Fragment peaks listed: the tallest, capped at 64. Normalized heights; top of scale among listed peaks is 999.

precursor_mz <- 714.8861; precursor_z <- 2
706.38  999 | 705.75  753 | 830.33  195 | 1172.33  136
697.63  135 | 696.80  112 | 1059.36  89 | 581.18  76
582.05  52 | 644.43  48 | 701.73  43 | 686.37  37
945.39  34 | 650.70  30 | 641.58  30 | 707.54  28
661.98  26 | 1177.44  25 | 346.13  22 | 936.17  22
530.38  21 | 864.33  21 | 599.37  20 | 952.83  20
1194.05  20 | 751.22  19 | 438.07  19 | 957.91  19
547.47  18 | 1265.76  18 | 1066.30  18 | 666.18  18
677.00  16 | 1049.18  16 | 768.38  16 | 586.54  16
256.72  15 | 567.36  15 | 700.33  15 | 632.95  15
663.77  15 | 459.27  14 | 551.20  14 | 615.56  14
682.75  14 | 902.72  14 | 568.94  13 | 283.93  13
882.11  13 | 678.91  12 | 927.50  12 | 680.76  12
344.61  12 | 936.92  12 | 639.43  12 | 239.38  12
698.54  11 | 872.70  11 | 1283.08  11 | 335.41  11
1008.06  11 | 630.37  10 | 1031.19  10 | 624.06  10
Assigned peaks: [(346.13, "y3 +QAK"), (644.43, "y6 +NAL"), (830.33, "y7 +W"), (945.39, "y8 +D"), (1059.36, "y9 +N"), (1172.33, "y10 +L"), (650.70, "y11^2 +K"), (599.37, "b5"), (581.18, "b5-18"), (705.75, "p-18^2")]
Sequence: QKLNDWNALQAK (confident, 99%)
PTMs: none | Formula: C63H101N19O19 | Calculated mass: 1427.7521 Da | Precursor mass error: +3.9 ppm | Share of listed intensity explained: 40% | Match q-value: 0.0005 | Residues the ladder does not order: N7-L9, Q10-K12

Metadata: The sample was taken from Trichococcus patagoniensis. Experimental condition: strain: DSM 18806T; material: cells; treatment: growth at 30 °C; extract: French press lysate, in-gel tryptic digest; fraction: gel slice a. Digestion was done with trypsin. These are CID spectra acquired on LTQ Orbitrap. Fragment masses are of low resolution, good to about 0.5 m/z.